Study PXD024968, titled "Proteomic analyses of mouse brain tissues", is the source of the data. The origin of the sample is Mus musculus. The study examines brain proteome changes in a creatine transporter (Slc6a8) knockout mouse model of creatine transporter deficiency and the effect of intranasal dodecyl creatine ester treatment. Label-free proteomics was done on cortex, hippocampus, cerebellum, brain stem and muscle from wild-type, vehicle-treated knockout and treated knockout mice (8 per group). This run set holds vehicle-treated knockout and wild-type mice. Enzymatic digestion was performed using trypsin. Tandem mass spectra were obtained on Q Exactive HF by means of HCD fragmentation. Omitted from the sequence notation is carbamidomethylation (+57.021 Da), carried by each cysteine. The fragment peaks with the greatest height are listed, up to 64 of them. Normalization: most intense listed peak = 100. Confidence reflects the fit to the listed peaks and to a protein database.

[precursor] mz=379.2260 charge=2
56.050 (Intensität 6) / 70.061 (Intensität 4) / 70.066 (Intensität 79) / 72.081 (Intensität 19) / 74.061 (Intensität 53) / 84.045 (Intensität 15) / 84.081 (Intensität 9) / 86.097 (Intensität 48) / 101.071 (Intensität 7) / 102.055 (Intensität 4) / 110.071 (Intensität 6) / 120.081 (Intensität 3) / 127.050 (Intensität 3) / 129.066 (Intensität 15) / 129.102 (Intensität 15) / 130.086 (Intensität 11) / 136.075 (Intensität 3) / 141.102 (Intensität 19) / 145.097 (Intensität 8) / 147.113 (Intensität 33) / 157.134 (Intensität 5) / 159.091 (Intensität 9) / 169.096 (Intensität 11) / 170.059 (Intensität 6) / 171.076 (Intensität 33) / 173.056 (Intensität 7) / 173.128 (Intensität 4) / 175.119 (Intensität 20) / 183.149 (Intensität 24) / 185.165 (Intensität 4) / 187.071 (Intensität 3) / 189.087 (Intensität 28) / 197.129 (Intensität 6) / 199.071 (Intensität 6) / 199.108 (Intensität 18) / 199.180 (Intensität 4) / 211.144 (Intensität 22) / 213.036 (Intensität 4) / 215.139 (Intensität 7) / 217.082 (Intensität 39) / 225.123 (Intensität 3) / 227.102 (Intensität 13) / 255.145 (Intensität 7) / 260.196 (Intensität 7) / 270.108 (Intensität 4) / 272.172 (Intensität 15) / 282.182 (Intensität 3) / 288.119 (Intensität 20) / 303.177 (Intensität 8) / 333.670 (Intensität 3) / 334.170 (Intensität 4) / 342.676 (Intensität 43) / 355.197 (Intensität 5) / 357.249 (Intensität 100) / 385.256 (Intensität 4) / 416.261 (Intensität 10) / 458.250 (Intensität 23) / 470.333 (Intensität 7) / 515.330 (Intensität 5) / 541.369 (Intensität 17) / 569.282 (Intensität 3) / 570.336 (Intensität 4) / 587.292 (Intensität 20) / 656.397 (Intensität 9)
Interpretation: TDAIPIK (confidence 0.99)
Molecular formula: C34H60N8O11 | Calculated monoisotopic mass: 756.4382 Da | Error: -0.9 ppm | Matched intensity: 56% | Bonds covered: 6 of 6 | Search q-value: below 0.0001 | Protein match: Nebulin (Neb, A0A571BF58) | Location: 2039-2045 | Species: Mus musculus | Observed mass: 756.437 Da
Peak labels: y3 (357.249), immonium P (70.066), a1 (74.061), immonium L/I (86.097), b2 (217.082), y1 (147.113), a2 (189.087), int. IP-CO (183.149), int. IP (211.144), b3 (288.119), y5 (541.369), y1-H2O (129.102), y1-NH3 (130.086), y6 (656.397), immonium K-NH3 (84.081), y2 (260.196), y4 (470.333), b2-H2O (199.071), b3-H2O (270.108), int. DA (187.071), int. AIP (282.182)